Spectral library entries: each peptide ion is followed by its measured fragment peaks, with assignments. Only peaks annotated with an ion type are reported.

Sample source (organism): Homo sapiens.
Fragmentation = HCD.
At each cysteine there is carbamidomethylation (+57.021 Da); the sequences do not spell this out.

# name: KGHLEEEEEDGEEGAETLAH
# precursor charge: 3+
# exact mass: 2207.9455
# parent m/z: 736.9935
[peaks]
110.072 -> I=117 [immonium H]
156.078 -> I=506 [y1]
227.116 -> I=467 [y2]
259.096 -> I=239 [EE internal]
441.249 -> I=423 [y4]
541.249 -> I=202 [b9^2+]
564.748 -> I=158 [y11^2+]
570.291 -> I=217 [y5]
698.350 -> I=1000 [y7]
820.347 -> I=163 [b15^2+]
823.399 -> I=226 [b7]
827.402 -> I=197 [y8]
952.445 -> I=501 [b8]
956.437 -> I=167 [y9]
1081.488 -> I=168 [b9]
//
Estimated confidence: 0.99

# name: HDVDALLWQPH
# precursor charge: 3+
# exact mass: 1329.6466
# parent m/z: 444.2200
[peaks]
110.072 -> I=465 [immonium H]
156.077 -> I=396 [y1]
159.092 -> I=246 [immonium W]
235.118 -> I=361 [y2-H2O]
253.093 -> I=220 [b2]
253.129 -> I=1000 [y2]
275.624 -> I=50 [y4-NH3^2+]
315.144 -> I=65 [WQ internal]
352.161 -> I=68 [b3]
363.177 -> I=92 [y3-H2O]
364.161 -> I=168 [y3-NH3]
467.189 -> I=210 [b4]
510.230 -> I=115 [a5]
538.226 -> I=618 [b5]
567.267 -> I=120 [y4]
623.315 -> I=133 [a6]
651.307 -> I=406 [b6]
680.352 -> I=70 [y5]
//
Estimated confidence: 0.90

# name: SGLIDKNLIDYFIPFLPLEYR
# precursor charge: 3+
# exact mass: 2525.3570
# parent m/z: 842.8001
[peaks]
120.082 -> I=145 [immonium F]
136.077 -> I=152 [immonium Y]
175.121 -> I=19 [y1]
217.136 -> I=82 [PF-CO internal]
245.131 -> I=141 [PF internal]
251.106 -> I=24 [DY-CO internal]
258.148 -> I=48 [b3]
279.100 -> I=21 [DY internal]
338.186 -> I=67 [y2]
340.191 -> I=17 [PLE internal]
358.217 -> I=64 [FIP internal]
371.233 -> I=21 [b4]
426.170 -> I=13 [DYF internal]
517.793 -> I=116 [y8^2+]
535.305 -> I=98 [b10^2+]
616.837 -> I=37 [b11^2+]
660.342 -> I=23 [y5-NH3]
677.369 -> I=307 [y5]
728.404 -> I=23 [b7]
790.454 -> I=95 [y6]
937.528 -> I=73 [y7]
954.573 -> I=47 [b9]
1017.549 -> I=16 [y8-NH3]
1034.579 -> I=1000 [y8]
1069.602 -> I=176 [b10]
1147.667 -> I=49 [y9]
1232.667 -> I=104 [b11]
1294.731 -> I=16 [y10]
1379.734 -> I=79 [b12]
1492.810 -> I=29 [b13]
//
Estimated confidence: 0.99

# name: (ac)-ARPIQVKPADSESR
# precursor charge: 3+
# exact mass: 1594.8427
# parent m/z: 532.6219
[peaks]
175.119 -> I=179 [y1]
262.151 -> I=137 [y2]
270.156 -> I=90 [b2]
339.201 -> I=68 [PIQ internal]
381.174 -> I=168 [y7^2+]
478.225 -> I=231 [y4]
480.292 -> I=189 [b4]
580.355 -> I=86 [a5]
593.252 -> I=157 [y5]
608.351 -> I=363 [b5]
664.289 -> I=226 [y6]
679.424 -> I=493 [a6]
707.419 -> I=227 [b6]
761.342 -> I=1000 [y7]
835.514 -> I=201 [b7]
889.437 -> I=69 [y8]
//
Estimated confidence: 0.99

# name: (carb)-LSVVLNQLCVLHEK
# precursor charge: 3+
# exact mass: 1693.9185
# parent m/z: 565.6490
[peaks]
129.102 -> I=1000 [a1]
147.113 -> I=89 [y1]
157.097 -> I=424 [b1]
159.113 -> I=140 [SV-CO internal]
171.149 -> I=92 [VV-CO internal]
185.165 -> I=156 [VL-CO internal]
187.108 -> I=218 [SV internal]
199.144 -> I=145 [VV internal]
213.160 -> I=91 [VL internal]
226.119 -> I=171 [b2-H2O]
228.134 -> I=97 [LN internal]
243.109 -> I=102 [NQ internal]
244.129 -> I=155 [b2]
276.155 -> I=103 [y2]
286.177 -> I=344 [SVV internal]
325.187 -> I=284 [b3-H2O]
327.204 -> I=73 [VLN internal]
343.198 -> I=83 [b3]
413.215 -> I=267 [y3]
526.298 -> I=192 [y4]
570.797 -> I=322 [y9^2+]
618.822 -> I=187 [y10-NH3^2+]
625.368 -> I=165 [y5]
627.339 -> I=519 [y10^2+]
676.873 -> I=653 [y11^2+]
726.408 -> I=148 [y12^2+]
726.909 -> I=160 [y12^2+ 13C]
761.416 -> I=69 [y13-NH3^2+]
769.923 -> I=575 [y13^2+]
774.917 -> I=106 [b13^2+]
785.399 -> I=789 [y6]
898.486 -> I=442 [y7]
1026.542 -> I=229 [y8]
1123.560 -> I=90 [y9-NH3]
1140.585 -> I=395 [y9]
1253.665 -> I=165 [y10]
//
Estimated confidence: 0.99